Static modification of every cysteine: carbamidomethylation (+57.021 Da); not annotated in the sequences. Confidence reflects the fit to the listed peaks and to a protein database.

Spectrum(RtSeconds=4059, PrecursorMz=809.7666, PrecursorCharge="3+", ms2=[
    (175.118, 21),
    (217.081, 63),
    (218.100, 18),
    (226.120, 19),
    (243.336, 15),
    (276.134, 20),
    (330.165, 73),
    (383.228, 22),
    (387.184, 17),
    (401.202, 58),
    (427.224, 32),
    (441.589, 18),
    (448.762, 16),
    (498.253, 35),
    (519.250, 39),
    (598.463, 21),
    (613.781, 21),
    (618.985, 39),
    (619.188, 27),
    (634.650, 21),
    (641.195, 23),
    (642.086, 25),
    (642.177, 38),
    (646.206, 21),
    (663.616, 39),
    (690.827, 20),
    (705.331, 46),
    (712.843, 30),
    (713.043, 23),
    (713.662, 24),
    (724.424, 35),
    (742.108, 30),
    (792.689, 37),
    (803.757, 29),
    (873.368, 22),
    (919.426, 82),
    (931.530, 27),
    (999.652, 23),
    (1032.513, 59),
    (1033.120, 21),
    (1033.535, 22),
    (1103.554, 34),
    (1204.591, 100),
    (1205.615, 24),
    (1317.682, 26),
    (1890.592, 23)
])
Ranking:
1. SELAVPSELALLTALDVWSQER (0.99)
PTMs: none
Calculated mass: 2426.2693 Da
Explained intensity: 45%
Assignments: 175.118 y1, 217.081 b2, 330.165 b3, 401.202 b4, 498.253 PSELA internal, 519.250 y4, 705.331 y5, 803.757 prec-H2O^3, 919.426 y7, 1032.513 y8, 1103.554 y9, 1204.591 y10, 1317.682 y11

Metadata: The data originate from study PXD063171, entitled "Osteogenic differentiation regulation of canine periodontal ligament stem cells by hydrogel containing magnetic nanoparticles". organism=Canis lupus lupus. Sample conditions: material: periodontal ligament stem cells. Digestion: trypsin. Analysis was carried out on Q Exactive.